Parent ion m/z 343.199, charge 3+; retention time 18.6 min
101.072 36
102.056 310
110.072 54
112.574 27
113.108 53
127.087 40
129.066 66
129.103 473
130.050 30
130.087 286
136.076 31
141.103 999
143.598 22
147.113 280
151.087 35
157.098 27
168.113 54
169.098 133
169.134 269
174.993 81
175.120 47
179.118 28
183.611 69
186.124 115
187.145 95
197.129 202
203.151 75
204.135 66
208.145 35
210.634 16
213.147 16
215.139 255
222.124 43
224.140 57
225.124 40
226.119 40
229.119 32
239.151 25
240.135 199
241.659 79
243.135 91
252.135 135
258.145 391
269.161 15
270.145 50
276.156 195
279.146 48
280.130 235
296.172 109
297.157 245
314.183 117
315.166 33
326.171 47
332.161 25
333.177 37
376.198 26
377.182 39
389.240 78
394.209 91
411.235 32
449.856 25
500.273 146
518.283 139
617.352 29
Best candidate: (+57.02)-KQPVEIEK - 80% or K(+57.02)QPVEIEK - 10%
Source protein: Haptoglobin (LOC100067869, F6XWM5)
Location: 188-195
Taxon: Equus caballus
Neutral mass: 1026.575 Da
Interpreted peaks, taking the likeliest candidate: {"y1": 147.113, "y2": 276.156, "y3": 389.240, "y4": 518.283, "y5": 617.352, "b1": 186.124, "b2": 314.183, "b3": 411.235, "y1-H2O": 129.103, "y1-NH3": 130.087, "y2-H2O": 258.145, "y4-H2O": 500.273, "b2-H2O": 296.172, "b2-NH3": 297.157, "b3-NH3": 394.209, "int PVE": 326.171, "imm Q": 101.072, "imm E": 102.056}

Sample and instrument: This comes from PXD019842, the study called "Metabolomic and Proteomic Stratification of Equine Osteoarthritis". The sample originates from Equus caballus. Recorded for this sample: material: synovial fluid; extract: native (no depletion). Proteins were cut into peptides with trypsin. Tandem mass spectra were obtained on Q Exactive.